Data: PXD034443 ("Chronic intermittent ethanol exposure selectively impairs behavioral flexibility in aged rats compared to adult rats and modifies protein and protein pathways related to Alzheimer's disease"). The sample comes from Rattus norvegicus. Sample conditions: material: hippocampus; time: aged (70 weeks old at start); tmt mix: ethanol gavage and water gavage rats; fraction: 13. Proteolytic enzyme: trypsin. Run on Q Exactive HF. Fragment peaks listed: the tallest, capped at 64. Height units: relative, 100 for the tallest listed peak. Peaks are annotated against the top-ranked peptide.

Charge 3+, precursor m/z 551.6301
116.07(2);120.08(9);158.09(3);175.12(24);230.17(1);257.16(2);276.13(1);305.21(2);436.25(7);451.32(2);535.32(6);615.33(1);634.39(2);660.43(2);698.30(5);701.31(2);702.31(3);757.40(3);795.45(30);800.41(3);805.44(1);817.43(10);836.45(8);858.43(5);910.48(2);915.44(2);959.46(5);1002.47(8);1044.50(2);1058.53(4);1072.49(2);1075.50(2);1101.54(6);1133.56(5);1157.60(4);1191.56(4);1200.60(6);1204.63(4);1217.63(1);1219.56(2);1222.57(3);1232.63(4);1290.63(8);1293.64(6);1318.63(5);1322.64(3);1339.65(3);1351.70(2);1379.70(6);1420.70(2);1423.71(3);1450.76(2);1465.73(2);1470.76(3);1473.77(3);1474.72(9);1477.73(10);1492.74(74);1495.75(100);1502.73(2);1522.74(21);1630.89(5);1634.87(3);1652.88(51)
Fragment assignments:
120.08  imm(F)
158.09  y_1-17
175.12  y_1
257.16  y_2-17
305.21  whole tag
436.25  b_1
535.32  b_2
634.39  b_3
795.45  y_6
858.43  b_5
915.44  y_7-17
1002.47  y_8-17
1101.54  y_9-17
1133.56  b_7
1200.60  y_10-17
1204.63  a_8
1217.63  y_10
1232.63  b_8
1351.70  a_9
1379.70  b_9
1652.88  precursor
Ranked matches:
1) (tmtpro)-MVVSDFQVFVR with a sodium ion in place of a proton (+21.982 Da); the site is not settled - probable, 90%
From protein: Monoglyceride lipase (Mgll, Q8R431) | Location: 88-98 | Organism: Rattus norvegicus